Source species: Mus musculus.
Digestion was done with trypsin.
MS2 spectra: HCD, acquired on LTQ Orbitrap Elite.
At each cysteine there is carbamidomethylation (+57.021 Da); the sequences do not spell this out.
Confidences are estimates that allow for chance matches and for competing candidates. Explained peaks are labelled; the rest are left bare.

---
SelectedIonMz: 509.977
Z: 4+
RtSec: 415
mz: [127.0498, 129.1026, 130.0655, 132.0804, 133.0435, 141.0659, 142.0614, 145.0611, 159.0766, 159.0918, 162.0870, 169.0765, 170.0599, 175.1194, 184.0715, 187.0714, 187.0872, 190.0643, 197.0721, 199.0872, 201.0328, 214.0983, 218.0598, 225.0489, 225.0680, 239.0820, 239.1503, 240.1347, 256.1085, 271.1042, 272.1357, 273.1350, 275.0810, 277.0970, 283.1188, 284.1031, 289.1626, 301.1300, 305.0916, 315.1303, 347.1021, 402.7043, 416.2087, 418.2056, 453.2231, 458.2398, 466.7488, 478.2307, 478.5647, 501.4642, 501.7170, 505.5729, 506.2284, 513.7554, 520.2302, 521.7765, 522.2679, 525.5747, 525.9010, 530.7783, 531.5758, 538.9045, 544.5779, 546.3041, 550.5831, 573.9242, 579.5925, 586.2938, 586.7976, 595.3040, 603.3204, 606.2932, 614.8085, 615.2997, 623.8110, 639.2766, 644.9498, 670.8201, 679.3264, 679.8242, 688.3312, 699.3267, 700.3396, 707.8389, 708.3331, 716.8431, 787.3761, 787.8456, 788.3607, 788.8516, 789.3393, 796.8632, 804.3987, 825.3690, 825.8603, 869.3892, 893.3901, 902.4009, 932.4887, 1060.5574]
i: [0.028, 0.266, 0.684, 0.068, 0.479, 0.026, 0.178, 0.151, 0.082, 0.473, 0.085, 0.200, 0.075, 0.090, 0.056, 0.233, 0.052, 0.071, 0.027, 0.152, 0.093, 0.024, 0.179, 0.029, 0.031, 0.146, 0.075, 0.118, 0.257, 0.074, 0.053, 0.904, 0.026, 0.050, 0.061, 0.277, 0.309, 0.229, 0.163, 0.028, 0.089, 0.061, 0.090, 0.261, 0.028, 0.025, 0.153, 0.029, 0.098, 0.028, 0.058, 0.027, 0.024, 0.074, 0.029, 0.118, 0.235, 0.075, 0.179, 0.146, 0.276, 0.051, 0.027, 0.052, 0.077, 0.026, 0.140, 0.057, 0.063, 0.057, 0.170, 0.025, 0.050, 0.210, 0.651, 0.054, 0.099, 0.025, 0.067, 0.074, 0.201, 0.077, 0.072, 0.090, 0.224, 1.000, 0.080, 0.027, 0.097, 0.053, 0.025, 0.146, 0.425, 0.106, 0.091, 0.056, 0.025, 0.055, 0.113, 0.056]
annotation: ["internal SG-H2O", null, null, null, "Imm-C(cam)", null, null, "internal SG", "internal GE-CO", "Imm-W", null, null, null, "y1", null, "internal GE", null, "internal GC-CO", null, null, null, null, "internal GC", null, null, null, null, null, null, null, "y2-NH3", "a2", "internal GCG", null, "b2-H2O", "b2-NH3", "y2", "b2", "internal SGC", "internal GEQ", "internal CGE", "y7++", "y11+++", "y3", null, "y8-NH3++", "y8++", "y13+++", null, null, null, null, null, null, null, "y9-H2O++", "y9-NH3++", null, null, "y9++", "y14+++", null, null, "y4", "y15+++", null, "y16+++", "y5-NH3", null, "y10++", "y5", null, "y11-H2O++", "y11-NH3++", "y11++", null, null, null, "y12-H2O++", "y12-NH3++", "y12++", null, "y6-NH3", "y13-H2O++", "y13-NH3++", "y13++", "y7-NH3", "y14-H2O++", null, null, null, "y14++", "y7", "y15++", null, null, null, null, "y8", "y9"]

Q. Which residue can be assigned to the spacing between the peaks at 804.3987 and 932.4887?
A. The gap is 128.0900, which matches lysine (K), residue mass 128.0950.

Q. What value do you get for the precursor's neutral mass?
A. M = (m/z − 1.00728) × 4 = 2035.879 Da.

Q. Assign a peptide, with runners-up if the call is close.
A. {"NWSGCGEGEQKSNGKENR": 0.99}

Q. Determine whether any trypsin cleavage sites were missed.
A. 2, located after K11 and K15.

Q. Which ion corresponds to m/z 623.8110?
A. m/z 623.8110: y11++, the last 11 residues (GEQKSNGKENR), charge 2+.